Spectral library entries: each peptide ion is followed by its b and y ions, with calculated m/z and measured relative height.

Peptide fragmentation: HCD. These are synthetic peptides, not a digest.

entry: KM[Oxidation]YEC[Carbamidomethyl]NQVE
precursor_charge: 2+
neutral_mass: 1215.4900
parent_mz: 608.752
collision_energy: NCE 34
productMz: [148.060,247.129,276.138,284.625,364.641,421.662,439.201,485.691,568.244,728.274,778.304,842.317,970.376]
rel: [999,507,133,40,115,641,137,687,468,276,65,281,530]
label: ["y1","y2","b2","b4(2+)","b5(2+)","b6(2+)","b3","b7(2+)","b4","b5","y6","b6","b7"]

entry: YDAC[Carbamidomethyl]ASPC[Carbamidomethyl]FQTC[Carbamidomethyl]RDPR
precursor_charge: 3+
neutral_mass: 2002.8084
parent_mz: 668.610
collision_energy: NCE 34
productMz: [175.119,272.172,279.098,350.135,510.165,712.314,747.832,827.848,863.366,920.880]
rel: [111,999,189,43,8,38,54,40,56,29]
label: ["y1","y2","b2","b3","b4","y11(2+)","y12(2+)","y13(2+)","y14(2+)","y15(2+)"]

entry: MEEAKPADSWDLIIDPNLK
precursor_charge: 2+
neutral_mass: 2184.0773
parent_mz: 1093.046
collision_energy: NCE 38
productMz: [147.113,260.197,261.090,374.240,390.133,461.170,471.293,586.320,589.265,699.404,757.355,925.572,1260.520]
rel: [140,194,698,99,533,164,999,119,54,77,154,38,56]
label: ["y1","y2","b2","y3","b3","b4","y4","y5","b5","y6","b7","y8","b11"]

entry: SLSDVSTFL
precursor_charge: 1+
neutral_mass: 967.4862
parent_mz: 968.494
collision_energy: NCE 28
productMz: [201.123,279.170,288.155,403.182,467.250,502.251,589.283,690.330,837.399]
rel: [212,291,162,999,65,837,261,233,219]
label: ["b2","y2","b3","b4","y4","b5","b6","b7","b8"]

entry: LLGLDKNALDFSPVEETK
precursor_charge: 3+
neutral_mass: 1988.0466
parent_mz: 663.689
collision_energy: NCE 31
productMz: [147.113,227.175,248.160,284.197,351.687,377.203,395.203,468.737,506.246,527.301,605.314,702.367,739.380,789.399,796.894,825.483,881.947,936.467,938.489,1051.494,1053.594,1164.578,1235.615,1349.658]
rel: [238,692,188,228,395,137,89,50,212,143,136,999,126,462,81,273,813,272,332,424,202,140,130,97]
label: ["y1","b2","y2","b3","y6(2+)","y3","y7(2+)","y8(2+)","y4","b10(2+)","y5","y6","y13(2+)","y7","y14(2+)","b8","y16(2+)","y8","y17(2+)","y9","b10","y10","y11","y12"]

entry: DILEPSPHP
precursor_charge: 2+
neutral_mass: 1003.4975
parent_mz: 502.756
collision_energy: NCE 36
productMz: [116.071,229.118,253.130,267.637,342.202,350.182,437.214,471.245,534.267,663.310,776.394]
rel: [181,987,241,152,210,573,235,22,999,75,297]
label: ["y1","b2","y2","y5(2+)","b3","y3","y4","b4","y5","y6","y7"]

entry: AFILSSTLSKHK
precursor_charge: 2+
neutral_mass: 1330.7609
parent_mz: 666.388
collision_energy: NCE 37
productMz: [147.113,219.113,284.172,332.197,400.735,412.267,444.251,445.281,499.299,500.793,532.313,557.335,612.383,713.430,800.462,887.495,1000.579,1113.663]
rel: [112,999,270,316,10,107,24,19,146,40,15,19,62,76,156,470,308,88]
label: ["y1","b2","y2","b3","y7(2+)","y3","y8(2+)","b4","y4","y9(2+)","b5","y10(2+)","y5","y6","y7","y8","y9","y10"]